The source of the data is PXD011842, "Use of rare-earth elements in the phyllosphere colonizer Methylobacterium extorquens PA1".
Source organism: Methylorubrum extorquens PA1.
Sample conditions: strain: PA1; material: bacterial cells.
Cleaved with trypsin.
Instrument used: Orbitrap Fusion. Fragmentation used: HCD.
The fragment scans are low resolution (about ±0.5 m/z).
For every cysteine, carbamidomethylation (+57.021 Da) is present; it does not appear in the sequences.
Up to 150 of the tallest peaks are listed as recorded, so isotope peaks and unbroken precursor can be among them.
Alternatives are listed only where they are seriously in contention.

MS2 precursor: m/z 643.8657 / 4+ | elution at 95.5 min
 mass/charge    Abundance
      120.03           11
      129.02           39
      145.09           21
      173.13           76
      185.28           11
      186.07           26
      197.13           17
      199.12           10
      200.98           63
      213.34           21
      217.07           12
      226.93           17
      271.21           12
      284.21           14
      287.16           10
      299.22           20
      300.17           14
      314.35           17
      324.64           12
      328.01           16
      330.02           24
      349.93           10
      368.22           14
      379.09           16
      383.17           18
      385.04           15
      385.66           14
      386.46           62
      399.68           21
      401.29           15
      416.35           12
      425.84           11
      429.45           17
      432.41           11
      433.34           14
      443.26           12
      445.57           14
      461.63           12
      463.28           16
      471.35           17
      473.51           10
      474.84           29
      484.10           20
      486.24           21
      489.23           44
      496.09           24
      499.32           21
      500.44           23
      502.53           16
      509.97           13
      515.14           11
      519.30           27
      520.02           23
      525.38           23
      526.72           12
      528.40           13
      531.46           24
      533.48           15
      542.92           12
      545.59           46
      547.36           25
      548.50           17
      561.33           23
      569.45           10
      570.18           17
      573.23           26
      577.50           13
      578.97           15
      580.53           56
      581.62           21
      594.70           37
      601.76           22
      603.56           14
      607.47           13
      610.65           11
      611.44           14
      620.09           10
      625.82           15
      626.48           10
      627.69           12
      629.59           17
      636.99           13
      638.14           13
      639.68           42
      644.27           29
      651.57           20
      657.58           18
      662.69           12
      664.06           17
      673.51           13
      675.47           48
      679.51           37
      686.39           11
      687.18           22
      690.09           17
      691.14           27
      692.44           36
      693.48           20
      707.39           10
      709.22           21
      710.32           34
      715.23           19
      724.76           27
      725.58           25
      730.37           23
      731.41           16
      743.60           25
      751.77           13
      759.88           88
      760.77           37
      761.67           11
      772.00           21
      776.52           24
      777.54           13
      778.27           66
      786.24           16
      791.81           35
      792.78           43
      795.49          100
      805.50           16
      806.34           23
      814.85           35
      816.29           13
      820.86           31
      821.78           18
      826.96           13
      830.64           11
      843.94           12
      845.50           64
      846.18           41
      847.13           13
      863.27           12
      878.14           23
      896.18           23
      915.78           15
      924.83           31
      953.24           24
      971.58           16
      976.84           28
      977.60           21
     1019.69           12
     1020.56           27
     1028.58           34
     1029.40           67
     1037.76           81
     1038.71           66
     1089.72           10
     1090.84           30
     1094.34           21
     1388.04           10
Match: LSGKLPEGTTATDLVLTVTQMLRK
Est. probability: 99%
Mods: none
Share of listed intensity explained: 23%
Cleavages seen: 14 of 23
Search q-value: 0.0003
Neutral mass: 2571.434 Da
Order not fixed by the main ion series: G3-K4, P6-E7, T10-A11, D13-V15, L16-V18, L22-K24
Fragment assignments:
173.13	a2
386.46	b4
416.35	y3
499.32	b5
545.59	y9^2
547.36	y4
578.97	b12^2
639.68	p-H2O^4
675.47	y5
692.44	y19^3
709.22	y12^2
759.88	y13^2
776.52	y6
777.54	y6 M+1
791.81	y22^3
820.86	y23^3
845.50	y15^2
896.18	y16^2
924.83	y17^2
1037.76	y19^2
1089.72	y9
1094.34	y20^2